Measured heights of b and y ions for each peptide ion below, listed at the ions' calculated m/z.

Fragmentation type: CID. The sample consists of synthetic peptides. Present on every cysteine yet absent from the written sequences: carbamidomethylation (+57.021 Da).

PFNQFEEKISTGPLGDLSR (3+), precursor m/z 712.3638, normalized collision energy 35
245.128 79 b(2)
262.151 34 y(2)
330.687 23 y(6)^2
359.171 91 b(3)
375.235 159 y(3)
379.214 238 y(7)^2
407.725 114 y(8)^2
458.248 79 y(9)^2
487.230 182 b(4)
490.262 68 y(4)
501.764 45 y(10)^2
510.743 57 b(8)^2
547.283 363 y(5)
558.306 170 y(11)^2
567.285 284 b(9)^2
610.801 216 b(10)^2
622.354 136 y(12)^2
634.298 182 b(5)
660.367 148 y(6)
661.325 159 b(11)^2
686.875 397 y(13)^2
689.836 136 b(12)^2
738.362 34 b(13)^2
751.396 216 y(14)^2
757.420 840 y(7)
763.341 340 b(6)
794.904 102 b(14)^2
814.442 636 y(8)
823.415 45 b(15)^2
824.931 193 y(15)^2
880.928 284 b(16)^2
888.960 91 y(16)^2
892.384 227 b(7)
915.489 340 y(9)
937.470 148 b(17)^2
945.981 999 y(17)^2
980.986 23 b(18)^2
1002.521 443 y(10)
1019.516 216 y(18)^2
1020.479 307 b(8)
1115.605 102 y(11)
1133.563 68 b(9)
1220.595 45 b(10)
1243.700 11 y(12)
1321.642 23 b(11)
1378.664 45 b(12)

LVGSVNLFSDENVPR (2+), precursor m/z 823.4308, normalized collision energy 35
272.172 440 y(2)
357.213 40 b(4)
371.240 100 y(3)
456.282 50 b(5)
485.283 100 y(4)
570.325 50 b(6)
595.794 30 y(10)^2
614.326 220 y(5)
683.409 170 b(7)
717.355 170 y(13)^2
729.353 190 y(6)
766.889 60 y(14)^2
816.385 549 y(7)
830.477 10 b(8)
917.509 20 b(9)
963.453 999 y(8)
1032.536 110 b(10)
1076.537 240 y(9)
1161.579 40 b(11)
1190.580 599 y(10)
1275.622 50 b(12)
1289.648 110 y(11)
1374.690 519 b(13)
1376.680 50 y(12)
1433.702 120 y(13)
1471.743 10 b(14)

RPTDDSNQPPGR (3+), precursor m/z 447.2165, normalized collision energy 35
175.119 20 y(1)
213.627 160 y(4)^2
232.140 20 y(2)
254.161 40 b(2)
277.656 40 y(5)^2
329.193 110 y(3)
334.677 40 y(6)^2
336.651 30 b(6)^2
355.209 10 b(3)
378.193 10 y(7)^2
393.672 120 b(7)^2
426.246 839 y(4)
435.707 999 y(8)^2
457.702 959 b(8)^2
470.236 20 b(4)
506.228 50 b(9)^2
543.744 30 y(10)^2
554.305 70 y(5)
583.265 20 b(11)^2
585.263 50 b(5)
592.271 20 y(11)^2
672.295 60 b(6)
786.338 70 b(7)
914.396 70 b(8)

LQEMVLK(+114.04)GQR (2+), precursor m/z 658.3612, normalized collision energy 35
242.150 250 b(2)
303.178 60 y(2)
360.199 869 y(3)
371.193 250 b(3)
407.748 20 y(6)^2
473.269 60 y(7)^2
502.233 120 b(4)
537.790 150 y(8)^2
571.305 20 b(9)^2
601.301 789 b(5)
602.337 809 y(4)
714.385 180 b(6)
715.421 999 y(5)
814.489 410 y(6)
945.530 420 y(7)
956.523 649 b(7)
1013.545 80 b(8)
1074.572 829 y(8)
1141.603 140 b(9)

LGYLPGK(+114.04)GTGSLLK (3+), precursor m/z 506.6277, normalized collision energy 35
171.113 40 b(2)
334.176 260 b(3)
422.240 90 b(7)^2
447.260 230 b(4)
450.751 20 b(8)^2
459.274 40 y(8)^2
460.313 10 y(4)
487.785 100 y(9)^2
517.334 80 y(5)
536.311 999 y(10)^2
544.313 20 b(5)
592.854 200 y(11)^2
601.334 10 b(6)
618.382 50 y(6)
674.385 450 y(12)^2
675.404 250 y(7)
702.896 290 y(13)^2
1071.616 20 y(10)

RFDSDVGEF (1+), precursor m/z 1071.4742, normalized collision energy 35
419.204 320 b(3)
506.236 60 b(4)
621.263 999 b(5)
720.331 80 b(6)
777.353 50 b(7)
906.395 390 b(8)
915.373 10 y(8)

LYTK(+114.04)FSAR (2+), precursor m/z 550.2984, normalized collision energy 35
175.119 50 y(1)
246.156 110 y(2)
277.155 180 b(2)
333.188 180 y(3)
361.701 20 y(5)^2
378.202 90 b(3)
384.208 10 b(5)^2
412.225 999 y(6)^2
480.257 350 y(4)
493.756 819 y(7)^2
620.340 90 b(4)
722.394 110 y(5)
767.409 50 b(5)
823.442 280 y(6)
854.441 20 b(6)
925.478 20 b(7)